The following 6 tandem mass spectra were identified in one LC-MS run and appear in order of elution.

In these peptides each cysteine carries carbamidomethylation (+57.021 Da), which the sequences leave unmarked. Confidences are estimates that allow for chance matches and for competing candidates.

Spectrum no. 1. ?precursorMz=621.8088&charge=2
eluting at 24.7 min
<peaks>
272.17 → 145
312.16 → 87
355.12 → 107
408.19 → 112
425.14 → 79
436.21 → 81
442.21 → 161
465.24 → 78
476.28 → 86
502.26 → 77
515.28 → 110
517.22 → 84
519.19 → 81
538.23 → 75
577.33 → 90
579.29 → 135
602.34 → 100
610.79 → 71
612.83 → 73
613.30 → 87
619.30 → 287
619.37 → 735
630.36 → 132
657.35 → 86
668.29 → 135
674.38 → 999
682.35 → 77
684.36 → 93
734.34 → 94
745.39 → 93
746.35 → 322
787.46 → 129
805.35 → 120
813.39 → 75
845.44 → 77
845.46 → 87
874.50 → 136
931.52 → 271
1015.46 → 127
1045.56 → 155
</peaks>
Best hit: KVSDYANFGNK (90%)
Modifications: none; Error: -0.8 ppm
Fragment annotation:
* 579.29 = y5+
* 1015.46 = y9+
* 613.30 = precursor-NH3++
* 465.24 = y4+
* 813.39 = y7+

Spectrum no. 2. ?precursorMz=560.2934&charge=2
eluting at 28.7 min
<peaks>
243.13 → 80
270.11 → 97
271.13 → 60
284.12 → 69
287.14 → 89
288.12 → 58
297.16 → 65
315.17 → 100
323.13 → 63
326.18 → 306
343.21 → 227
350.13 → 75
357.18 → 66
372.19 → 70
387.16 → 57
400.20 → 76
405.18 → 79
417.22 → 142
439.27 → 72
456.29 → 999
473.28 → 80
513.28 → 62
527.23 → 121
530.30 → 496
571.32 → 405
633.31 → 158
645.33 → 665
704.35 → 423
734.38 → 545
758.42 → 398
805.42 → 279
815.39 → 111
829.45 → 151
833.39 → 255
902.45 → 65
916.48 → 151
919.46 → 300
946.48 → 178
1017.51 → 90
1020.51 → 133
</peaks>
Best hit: VTNAYDLPAR (99%)
Modifications: none; Error: +0.2 ppm
Fragment annotation:
* 456.29 = y4+
* 734.38 = y6+
* 571.32 = y5+
* 326.18 = y3-NH3+
* 919.46 = y8+
* 805.42 = y7+
* 343.21 = y3+
* 1020.51 = y9+
* 315.17 = b3+
* 287.14 = internal TNA
* 350.13 = internal AYD
* 439.27 = y4-NH3+
* 297.16 = b3-H2O+

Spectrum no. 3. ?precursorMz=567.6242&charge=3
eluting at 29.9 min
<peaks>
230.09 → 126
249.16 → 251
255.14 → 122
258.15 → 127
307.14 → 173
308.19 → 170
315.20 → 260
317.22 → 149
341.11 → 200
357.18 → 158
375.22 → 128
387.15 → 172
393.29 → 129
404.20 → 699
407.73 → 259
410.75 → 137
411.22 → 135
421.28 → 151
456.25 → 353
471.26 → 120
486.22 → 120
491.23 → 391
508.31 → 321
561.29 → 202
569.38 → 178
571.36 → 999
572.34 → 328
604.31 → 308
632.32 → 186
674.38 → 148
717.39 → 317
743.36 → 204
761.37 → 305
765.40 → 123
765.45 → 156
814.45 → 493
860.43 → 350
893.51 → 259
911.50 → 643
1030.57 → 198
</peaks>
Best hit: EEVNAQHQTYALGIK (90%)
Modifications: none; Error: -1.3 ppm
Fragment annotation:
* 893.51 = y8+
* 1030.57 = y9+
* 765.45 = y7+
* 317.22 = y3+

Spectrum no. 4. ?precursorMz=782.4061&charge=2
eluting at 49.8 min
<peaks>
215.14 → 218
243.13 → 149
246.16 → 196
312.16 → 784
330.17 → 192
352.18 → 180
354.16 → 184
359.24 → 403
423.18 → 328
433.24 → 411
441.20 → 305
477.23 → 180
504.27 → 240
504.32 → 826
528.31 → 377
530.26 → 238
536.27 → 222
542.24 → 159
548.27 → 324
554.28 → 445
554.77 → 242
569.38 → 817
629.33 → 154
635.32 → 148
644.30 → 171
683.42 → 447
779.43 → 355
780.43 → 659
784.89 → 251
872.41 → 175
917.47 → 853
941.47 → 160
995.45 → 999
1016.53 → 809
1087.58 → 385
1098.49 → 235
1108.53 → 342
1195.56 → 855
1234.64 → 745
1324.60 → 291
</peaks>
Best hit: DTIFAVNEQLTNAK (90%)
Modifications: none; Error: +2.3 ppm
Fragment annotation:
* 917.47 = y8+
* 1016.53 = y9+
* 312.16 = b3-H2O+
* 1234.64 = y11+
* 433.24 = y4+
* 1087.58 = y10+
* 528.31 = y5-H2O+
* 548.27 = b5+
* 530.26 = b5-H2O+
* 330.17 = b3+
* 477.23 = b4+
* 872.41 = b8-H2O+
* 629.33 = b6-H2O+

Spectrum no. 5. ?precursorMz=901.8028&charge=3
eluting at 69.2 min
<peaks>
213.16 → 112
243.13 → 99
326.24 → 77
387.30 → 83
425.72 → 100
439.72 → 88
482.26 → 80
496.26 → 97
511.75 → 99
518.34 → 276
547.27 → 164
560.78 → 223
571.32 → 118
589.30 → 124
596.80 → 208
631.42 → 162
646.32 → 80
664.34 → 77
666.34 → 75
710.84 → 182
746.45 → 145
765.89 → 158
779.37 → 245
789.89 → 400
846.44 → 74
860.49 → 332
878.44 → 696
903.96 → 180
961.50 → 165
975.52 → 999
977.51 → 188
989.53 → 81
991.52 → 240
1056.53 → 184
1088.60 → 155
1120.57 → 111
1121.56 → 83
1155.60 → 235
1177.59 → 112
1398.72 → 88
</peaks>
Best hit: ISHEVAEAANAVLGSVVDELQNNPVK (90%)
Modifications: none; Error: -0.4 ppm
Fragment annotation:
* 1155.60 = y10+
* 596.80 = b12++
* 1056.53 = y9+
* 547.27 = b11++
* 765.89 = b16-H2O++
* 571.32 = y5+
* 511.75 = b10++
* 1398.72 = y13+

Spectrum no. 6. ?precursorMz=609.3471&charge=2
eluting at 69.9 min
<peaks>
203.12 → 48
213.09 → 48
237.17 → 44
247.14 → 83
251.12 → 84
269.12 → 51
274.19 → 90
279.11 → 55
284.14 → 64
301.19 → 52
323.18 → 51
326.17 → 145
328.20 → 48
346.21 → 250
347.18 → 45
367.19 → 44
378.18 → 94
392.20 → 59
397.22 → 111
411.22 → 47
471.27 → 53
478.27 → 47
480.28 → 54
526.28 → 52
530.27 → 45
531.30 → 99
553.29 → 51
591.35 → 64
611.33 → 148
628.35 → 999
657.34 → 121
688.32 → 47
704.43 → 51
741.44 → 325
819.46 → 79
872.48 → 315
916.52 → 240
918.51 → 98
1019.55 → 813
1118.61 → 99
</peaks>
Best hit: VVFMLPWLGR (99%)
Modifications: none; Error: +0.5 ppm; Species: Arabidopsis thaliana
Fragment annotation:
* 628.35 = y5+
* 1019.55 = y8+
* 741.44 = y6+
* 872.48 = y7+
* 346.21 = b3+
* 611.33 = y5-NH3+
* 397.22 = internal LPW
* 531.30 = y4+
* 1118.61 = y9+
* 378.18 = internal VFM
* 251.12 = internal FM-CO
* 247.14 = internal VF
* 284.14 = internal PW
* 392.20 = internal FML
* 279.11 = internal FM
* 328.20 = b3-H2O+

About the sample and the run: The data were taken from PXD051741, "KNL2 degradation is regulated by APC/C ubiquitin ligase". Sample: Arabidopsis thaliana. Protein cleavage by trypsin. Instrument = maXis.